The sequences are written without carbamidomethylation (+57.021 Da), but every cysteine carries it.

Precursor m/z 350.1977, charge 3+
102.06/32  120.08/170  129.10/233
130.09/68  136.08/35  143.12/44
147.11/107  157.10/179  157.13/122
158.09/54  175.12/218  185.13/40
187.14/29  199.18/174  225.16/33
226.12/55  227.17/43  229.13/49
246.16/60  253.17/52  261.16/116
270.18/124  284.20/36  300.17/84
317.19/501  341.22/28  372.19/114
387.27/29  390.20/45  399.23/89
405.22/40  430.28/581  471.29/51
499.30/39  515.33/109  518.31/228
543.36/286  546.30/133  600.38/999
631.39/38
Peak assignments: imm E = 102.06, imm F = 120.08, y1-H2O = 129.10, y1-NH3 = 130.09, y1 = 147.11, b2-NH3 = 253.17, y2 = 261.16, y3-H2O = 372.19, y3 = 390.20, b3 = 399.23, a4 = 518.31, b4 = 546.30
Ranking:
1) IREFLENK 0.99
Explained intensity: 25% | Bonds covered: 5 of 7 | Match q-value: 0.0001 | Species: Danio rerio | Observed mass: 1047.571 Da | Order taken from the database: I1-E3

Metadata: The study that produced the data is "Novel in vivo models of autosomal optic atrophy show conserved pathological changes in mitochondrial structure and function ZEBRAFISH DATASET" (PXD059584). Sample: Danio rerio. Sample details: material: larval heads. The proteins had been digested by trypsin. Acquired on Q Exactive. Peaks come from MaxQuant's processed lists, in which most multiply charged fragments are given as 1+.